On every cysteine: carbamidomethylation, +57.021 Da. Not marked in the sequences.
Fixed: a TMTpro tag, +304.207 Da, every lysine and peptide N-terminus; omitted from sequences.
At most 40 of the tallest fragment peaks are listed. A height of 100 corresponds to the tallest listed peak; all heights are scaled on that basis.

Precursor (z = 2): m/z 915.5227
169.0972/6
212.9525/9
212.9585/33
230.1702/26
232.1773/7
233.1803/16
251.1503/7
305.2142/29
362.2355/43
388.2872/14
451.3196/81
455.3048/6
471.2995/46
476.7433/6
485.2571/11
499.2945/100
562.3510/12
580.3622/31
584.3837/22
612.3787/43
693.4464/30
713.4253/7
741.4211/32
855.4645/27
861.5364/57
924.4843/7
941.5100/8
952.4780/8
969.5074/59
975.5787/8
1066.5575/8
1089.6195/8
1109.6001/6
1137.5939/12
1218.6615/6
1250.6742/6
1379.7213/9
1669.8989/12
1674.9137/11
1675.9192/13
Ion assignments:
451.3196	y1
580.3622	y2
693.4464	y3
861.5364	y5
975.5787	y6
1089.6195	y7
1218.6615	y8
362.2355	b1
499.2945	b2
612.3787	b3
741.4211	b4
855.4645	b5
969.5074	b6
485.2571	b6²⁺
1066.5575	b7
1137.5939	b8
1250.6742	b9
1379.7213	b10
562.3510	y2-H2O
952.4780	b6-NH3
476.7433	b6-NH3²⁺
471.2995	a2
584.3837	a3
713.4253	a4
941.5100	a6
1109.6001	a8
169.0972	internal-PA
251.1503	internal-HL
305.2142	whole tag
Leading candidate: GHLENNPALEK (secure)
PTMs: only the fixed ones; Explained intensity: 83%; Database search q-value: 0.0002; Species: Rattus norvegicus; Neutral mass: 1829.031 Da

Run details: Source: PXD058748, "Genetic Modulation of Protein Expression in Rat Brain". This one is from Rattus norvegicus. Recorded for this sample: material: whole brain. The peptides come from proteins digested with trypsin. Acquisition details: instrument Orbitrap Fusion, fragmentation HCD.